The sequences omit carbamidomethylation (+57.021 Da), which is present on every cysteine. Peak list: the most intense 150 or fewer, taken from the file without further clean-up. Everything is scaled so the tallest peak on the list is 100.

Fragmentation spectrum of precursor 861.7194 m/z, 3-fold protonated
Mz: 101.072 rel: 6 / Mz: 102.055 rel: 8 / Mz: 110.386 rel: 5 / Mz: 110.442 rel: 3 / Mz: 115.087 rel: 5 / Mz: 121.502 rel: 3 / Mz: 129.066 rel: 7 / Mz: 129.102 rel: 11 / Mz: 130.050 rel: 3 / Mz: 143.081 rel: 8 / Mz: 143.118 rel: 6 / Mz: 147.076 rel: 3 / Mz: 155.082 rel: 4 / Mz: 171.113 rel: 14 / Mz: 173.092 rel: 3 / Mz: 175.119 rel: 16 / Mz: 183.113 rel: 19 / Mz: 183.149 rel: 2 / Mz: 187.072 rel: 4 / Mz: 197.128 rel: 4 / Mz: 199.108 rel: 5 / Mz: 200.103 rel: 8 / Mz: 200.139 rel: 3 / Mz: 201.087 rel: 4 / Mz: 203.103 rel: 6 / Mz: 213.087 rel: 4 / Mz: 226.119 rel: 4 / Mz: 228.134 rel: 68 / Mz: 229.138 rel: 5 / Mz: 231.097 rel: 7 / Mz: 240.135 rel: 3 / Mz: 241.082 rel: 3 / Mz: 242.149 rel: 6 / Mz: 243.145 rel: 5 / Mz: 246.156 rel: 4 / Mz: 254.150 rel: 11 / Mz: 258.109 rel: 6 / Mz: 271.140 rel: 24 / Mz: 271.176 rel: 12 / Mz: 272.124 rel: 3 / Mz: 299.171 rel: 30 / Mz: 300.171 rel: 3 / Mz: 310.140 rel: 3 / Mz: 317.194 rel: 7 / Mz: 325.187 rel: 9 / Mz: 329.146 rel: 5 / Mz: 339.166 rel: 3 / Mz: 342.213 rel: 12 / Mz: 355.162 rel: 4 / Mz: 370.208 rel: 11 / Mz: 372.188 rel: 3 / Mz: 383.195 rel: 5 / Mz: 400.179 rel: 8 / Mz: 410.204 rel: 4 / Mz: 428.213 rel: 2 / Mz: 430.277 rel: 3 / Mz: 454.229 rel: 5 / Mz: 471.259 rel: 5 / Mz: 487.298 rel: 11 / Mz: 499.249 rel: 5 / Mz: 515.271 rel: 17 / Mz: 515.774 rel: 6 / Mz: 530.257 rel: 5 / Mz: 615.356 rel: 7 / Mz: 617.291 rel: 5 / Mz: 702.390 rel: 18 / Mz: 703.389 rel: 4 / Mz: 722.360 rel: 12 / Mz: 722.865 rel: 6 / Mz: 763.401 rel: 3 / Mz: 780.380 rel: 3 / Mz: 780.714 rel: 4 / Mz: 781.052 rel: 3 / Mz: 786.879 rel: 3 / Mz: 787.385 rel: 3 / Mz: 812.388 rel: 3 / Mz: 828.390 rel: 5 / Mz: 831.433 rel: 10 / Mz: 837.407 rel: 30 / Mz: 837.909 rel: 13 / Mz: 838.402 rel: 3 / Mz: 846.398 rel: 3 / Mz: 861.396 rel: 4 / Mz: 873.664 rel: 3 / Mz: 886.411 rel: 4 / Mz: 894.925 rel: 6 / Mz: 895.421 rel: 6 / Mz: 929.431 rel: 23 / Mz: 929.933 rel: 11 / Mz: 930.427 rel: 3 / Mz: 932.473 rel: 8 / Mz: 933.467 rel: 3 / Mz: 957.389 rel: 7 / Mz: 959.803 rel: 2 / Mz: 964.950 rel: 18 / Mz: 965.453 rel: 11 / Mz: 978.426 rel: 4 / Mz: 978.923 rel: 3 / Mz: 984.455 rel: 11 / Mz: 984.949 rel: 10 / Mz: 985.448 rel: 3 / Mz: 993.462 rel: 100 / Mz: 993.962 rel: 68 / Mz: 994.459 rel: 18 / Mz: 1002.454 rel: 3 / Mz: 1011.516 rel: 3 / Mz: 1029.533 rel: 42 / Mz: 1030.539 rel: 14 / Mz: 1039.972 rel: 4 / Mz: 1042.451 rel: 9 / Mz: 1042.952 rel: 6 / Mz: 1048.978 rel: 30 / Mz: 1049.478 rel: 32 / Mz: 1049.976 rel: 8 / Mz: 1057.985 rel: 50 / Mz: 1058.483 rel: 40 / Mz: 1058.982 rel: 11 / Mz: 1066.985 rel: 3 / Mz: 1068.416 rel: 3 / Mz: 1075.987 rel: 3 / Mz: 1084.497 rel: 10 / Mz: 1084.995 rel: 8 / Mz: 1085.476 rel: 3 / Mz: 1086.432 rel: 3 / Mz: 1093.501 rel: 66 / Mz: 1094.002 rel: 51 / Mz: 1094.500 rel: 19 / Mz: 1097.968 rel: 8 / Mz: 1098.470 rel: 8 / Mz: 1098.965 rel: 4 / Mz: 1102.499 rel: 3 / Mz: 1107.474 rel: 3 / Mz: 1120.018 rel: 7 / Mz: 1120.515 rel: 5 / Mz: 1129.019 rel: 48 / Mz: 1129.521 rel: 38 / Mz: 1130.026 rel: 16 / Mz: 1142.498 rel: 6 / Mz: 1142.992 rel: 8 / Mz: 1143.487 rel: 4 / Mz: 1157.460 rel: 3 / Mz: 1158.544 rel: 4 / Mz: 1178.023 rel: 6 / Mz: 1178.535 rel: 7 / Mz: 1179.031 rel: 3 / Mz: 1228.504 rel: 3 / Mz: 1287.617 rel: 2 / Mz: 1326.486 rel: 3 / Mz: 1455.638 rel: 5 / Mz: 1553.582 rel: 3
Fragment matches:
ion	m/z
y1	175.119
y2	246.156
y3	317.194
y4	430.277
y5	487.298
y6	615.356
y7	702.390
y8	831.433
y9	932.473
y10	1029.533
y10++	515.271
y12	1287.617
y13++	722.360
y14++	786.879
y15++	837.407
y16++	894.925
y17++	978.426
y19++	1042.451
y21++	1142.498
b2	129.066
b3	228.134
b4	299.171
b5	370.208
b6	499.249
y10-H2O	1011.516
y16-NH3++	886.411
y17-H3PO4++	929.431
y18-H3PO4++	964.950
y19-H3PO4++	993.462
y20-H3PO4++	1057.985
y20-H2O++	1097.968
y21-H3PO4++	1093.501
y22-H3PO4++	1129.019
b15-H3PO4	1455.638
b21-NH3++	1068.416
b22-H3PO4++	1084.497
b23-H3PO4++	1120.018
a2	101.072
a3	200.139
a4	271.176
a5	342.213
a6	471.259
internal-AA-CO	115.087
internal-AA	143.081
internal-AV-CO	143.118
internal-AV	171.113
internal-AE-CO	173.092
internal-EG	187.072
internal-PT	199.108
internal-AE	201.087
internal-TE-CO	203.103
internal-TE-H2O	213.087
internal-TE	231.097
internal-AVA	242.149
internal-AEG	258.109
internal-AAE	272.124
internal-AAEG	329.146
immonium E	102.055
b3 iso1	229.138
y10++ iso1	515.774
y7 iso1	703.389
y13++ iso1	722.865
y14++ iso1	787.385
y15++ iso1	837.909
y16++ iso1	895.421
y17-H3PO4++ iso1	929.933
y17-H3PO4++ iso2	930.427
y18-H3PO4++ iso1	965.453
y17++ iso1	978.923
y19-H3PO4++ iso1	993.962
y19-H3PO4++ iso2	994.459
y10 iso1	1030.539
y19++ iso1	1042.952
y20-H3PO4++ iso1	1058.483
y20-H3PO4++ iso2	1058.982
b22-H3PO4++ iso1	1084.995
y21-H3PO4++ iso1	1094.002
y21-H3PO4++ iso2	1094.500
y20-H2O++ iso1	1098.470
y20-H2O++ iso2	1098.965
b23-H3PO4++ iso1	1120.515
y22-H3PO4++ iso1	1129.521
y22-H3PO4++ iso2	1130.026
y21++ iso1	1142.992
y21++ iso2	1143.487
Ranking:
#1 GAVAAEGAS(+79.97)DTEREEPTESQGLAAR with an M+1 precursor (highly likely)
Formula: C100H165N32O46P
Matched intensity: 77%

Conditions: The sample is from Homo sapiens. Sample conditions: health: multiple myeloma; strain: AMO-1; extract: phosphopeptide enrichment (Fe3+-IMAC). Peptides were produced with trypsin as the protease. Fragmentation was carried out by HCD, with Q Exactive Plus as the instrument.